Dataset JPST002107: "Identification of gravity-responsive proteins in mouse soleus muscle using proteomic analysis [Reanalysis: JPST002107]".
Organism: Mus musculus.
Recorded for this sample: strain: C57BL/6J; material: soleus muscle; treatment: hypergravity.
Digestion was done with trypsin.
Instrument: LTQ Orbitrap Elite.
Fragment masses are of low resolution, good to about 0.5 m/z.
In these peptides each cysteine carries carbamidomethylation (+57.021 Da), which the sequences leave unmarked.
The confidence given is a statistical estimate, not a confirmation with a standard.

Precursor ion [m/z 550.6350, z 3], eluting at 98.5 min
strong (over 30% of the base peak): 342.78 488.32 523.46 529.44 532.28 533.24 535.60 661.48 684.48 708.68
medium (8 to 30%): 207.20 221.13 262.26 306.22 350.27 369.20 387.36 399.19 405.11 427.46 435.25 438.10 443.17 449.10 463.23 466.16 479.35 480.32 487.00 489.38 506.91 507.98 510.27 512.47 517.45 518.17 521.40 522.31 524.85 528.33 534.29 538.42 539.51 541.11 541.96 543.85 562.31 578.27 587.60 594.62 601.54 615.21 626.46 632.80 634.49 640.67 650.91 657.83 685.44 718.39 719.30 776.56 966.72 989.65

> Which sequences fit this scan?
AYDLVVDW[+3.9949]PVTLVR (0.90)

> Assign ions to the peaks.
387.36 (y3), 488.32 (y4), 587.60 (y5), 684.48 (y6), 342.78 (y6²⁺), 438.10 (y7²⁺), 989.65 (y8), 594.62 (y10²⁺), 650.91 (y11²⁺), 708.68 (y12²⁺), 350.27 (b3), 463.23 (b4), 562.31 (b5), 661.48 (b6), 776.56 (b7), 966.72 (b8), 532.28 (b9²⁺), 523.46 (b9-H2O²⁺), 207.20 (a2), 489.38 (y4 isotope), 685.44 (y6 isotope)

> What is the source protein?
NADH dehydrogenase [ubiquinone] 1 beta subcomplex subunit 10 (Ndufb10, Q9DCS9), residues 36 to 49.